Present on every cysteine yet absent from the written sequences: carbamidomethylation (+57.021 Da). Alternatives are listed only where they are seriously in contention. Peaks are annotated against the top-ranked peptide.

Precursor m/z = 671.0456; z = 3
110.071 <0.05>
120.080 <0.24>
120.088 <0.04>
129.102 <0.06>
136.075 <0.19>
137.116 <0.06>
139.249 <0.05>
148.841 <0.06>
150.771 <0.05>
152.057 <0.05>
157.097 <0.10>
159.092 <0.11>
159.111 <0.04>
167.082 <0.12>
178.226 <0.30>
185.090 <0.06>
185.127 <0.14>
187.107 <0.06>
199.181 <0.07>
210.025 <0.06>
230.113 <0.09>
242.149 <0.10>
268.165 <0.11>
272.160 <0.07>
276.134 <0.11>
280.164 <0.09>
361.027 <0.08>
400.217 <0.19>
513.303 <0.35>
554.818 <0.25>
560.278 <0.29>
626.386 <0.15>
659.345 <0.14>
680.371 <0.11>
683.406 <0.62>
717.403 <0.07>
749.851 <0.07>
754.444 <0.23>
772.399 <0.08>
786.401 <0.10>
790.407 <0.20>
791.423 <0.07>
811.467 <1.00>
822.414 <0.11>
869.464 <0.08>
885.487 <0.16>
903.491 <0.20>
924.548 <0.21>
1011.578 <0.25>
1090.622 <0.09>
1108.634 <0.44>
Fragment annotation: y1 +R[+10.0083] (185.127), y2 +S (272.160), y3 +Q (400.217), y4 +L (513.303), y5 +L (626.386), y6 +G (683.406), y7 +A (754.444), y8 +G (811.467), y9 +L (924.548), y10 +S (1011.578), y11 +P (1108.634), y11++ (554.818), b2 +VS (187.107), b7 (790.407), b8 +L (903.491), y11-H2O (1090.622), y14-NH3++ (717.403), b3-H2O (268.165), b7-H2O (772.399), b8-H2O (885.487), a2 (159.111), internal-PS-CO (157.097), internal-PS-H2O (167.082), internal-PS (185.090), internal-QT (230.113), internal-QL (242.149), internal-FQ (276.134), imm F (120.080)
Interpretation: VSVFQTQLPSLGAGLLQSR[+10.0083] (99%)
Mods: a heavy SILAC label on R19; Theoretical neutral mass: 2010.1137 Da; Error: +0.6 ppm; Intensity explained: 71%; Bonds covered: 13 of 18; Organism: Homo sapiens; Neutral mass: 2010.115 Da; Order not fixed by the main ion series: V1-S2, V3-Q7

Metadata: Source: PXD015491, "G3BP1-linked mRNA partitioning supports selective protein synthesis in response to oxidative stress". Biological source: Homo sapiens. The sample: strain: PC-3; material: cells; extract: streptavidin pull-down of APEX-biotinylated proteins; silac mix: light empty-vector APEX control and heavy APEX-G3BP1. Enzyme: trypsin. Fragmentation: HCD; instrument: Orbitrap Fusion Lumos.